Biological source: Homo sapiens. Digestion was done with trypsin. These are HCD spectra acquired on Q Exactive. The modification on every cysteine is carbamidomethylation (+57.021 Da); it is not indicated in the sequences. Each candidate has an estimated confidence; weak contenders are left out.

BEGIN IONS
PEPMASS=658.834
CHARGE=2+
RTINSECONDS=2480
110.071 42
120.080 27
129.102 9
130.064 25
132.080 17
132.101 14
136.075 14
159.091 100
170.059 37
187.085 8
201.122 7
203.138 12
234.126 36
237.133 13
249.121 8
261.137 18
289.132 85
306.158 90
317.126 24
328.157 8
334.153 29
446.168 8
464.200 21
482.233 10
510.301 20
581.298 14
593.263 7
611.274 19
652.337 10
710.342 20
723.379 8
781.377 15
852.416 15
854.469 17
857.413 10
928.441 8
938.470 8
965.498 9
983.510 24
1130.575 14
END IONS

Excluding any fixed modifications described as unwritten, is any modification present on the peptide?
No, none to report.

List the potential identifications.
WFESSGIHVAAL - high, 99%

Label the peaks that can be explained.
y1 +L 132.10, y2 +A 203.14, y5 +HVA 510.30, y9 854.47, y10 +E 983.51, y11 +F 1130.58, b2 +WF 334.15, y10-H2O 965.50, a2 306.16, internal-HV 237.13, imm(H) 110.07, imm(F) 120.08, imm(W) 159.09

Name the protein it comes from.
Multifunctional protein CAD (CAD, P27708), residues 75 to 86.

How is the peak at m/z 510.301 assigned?
The peak at m/z 510.301 is assigned to y5, which represents the last 5 residues (HVAAL), charge 1+.

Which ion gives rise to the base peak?
The peak at m/z 159.091 comes from imm(W), that is, the immonium ion of tryptophan.

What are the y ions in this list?
y1, y2, y5, y9, y10 and y11.